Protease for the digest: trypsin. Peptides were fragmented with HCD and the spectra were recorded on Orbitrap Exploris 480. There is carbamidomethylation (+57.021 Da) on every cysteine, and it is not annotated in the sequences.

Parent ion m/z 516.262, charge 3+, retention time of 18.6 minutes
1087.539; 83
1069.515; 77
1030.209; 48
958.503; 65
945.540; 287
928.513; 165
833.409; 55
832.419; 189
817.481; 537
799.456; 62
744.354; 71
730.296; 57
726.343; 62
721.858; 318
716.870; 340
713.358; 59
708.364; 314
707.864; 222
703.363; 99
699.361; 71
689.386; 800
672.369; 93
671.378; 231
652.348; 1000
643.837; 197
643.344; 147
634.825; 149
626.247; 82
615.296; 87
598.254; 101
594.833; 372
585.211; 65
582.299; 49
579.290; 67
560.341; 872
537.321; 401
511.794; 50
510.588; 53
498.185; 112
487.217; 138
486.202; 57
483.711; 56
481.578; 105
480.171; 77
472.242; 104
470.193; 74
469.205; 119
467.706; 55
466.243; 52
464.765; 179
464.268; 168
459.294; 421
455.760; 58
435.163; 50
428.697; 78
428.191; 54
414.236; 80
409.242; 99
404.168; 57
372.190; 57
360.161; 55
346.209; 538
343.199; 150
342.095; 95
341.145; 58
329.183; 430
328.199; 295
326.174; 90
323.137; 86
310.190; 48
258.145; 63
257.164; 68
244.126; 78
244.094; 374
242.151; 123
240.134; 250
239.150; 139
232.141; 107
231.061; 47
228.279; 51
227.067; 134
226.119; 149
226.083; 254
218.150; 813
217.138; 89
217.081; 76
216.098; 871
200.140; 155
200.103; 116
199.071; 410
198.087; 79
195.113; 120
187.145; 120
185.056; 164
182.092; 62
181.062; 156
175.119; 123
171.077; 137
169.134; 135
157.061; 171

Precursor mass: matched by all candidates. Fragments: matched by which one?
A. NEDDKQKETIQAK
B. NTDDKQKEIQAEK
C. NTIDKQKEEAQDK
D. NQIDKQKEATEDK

A, that is, NEDDKQKETIQAK.

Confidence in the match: 99%
Fragment annotation: y11(2+) = 652.35; y5 = 560.34; a2 = 216.10; y2 = 218.15; y6 = 689.39; y3 = 346.21; y7 = 817.48; y3-17 = 329.18; y4 = 459.29; y9(2+) = 537.32; b2 = 244.09; y10(2+) = 594.83; y12(2+) = 716.87; y12-18(2+) 13C = 708.36; y3-18 = 328.20; y8 = 945.54; b2-18 = 226.08; int. KE-18 = 240.13; y6-18 = 671.38; y12-18(2+) = 707.86; y11-17(2+) = 643.84; y8-18(2+) 13C = 464.77; y8-18(2+) = 464.27; y8-17 = 928.51; y2-18 = 200.14; int. TIQ = 343.20; y11-18(2+) = 643.34; int. DDKQ = 487.22; b2-17 = 227.07; int. IQ = 242.15; int. QA = 200.10; int. ETIQ = 472.24; y7(2+) = 409.24; b3-17 = 342.10; int. TIQA = 414.24; int. KQ = 257.16; b5-17 = 585.21; int. KE = 258.15; int. DKQ = 372.19; b6 = 730.30; precursor-17(3+) = 510.59; int. DD = 231.06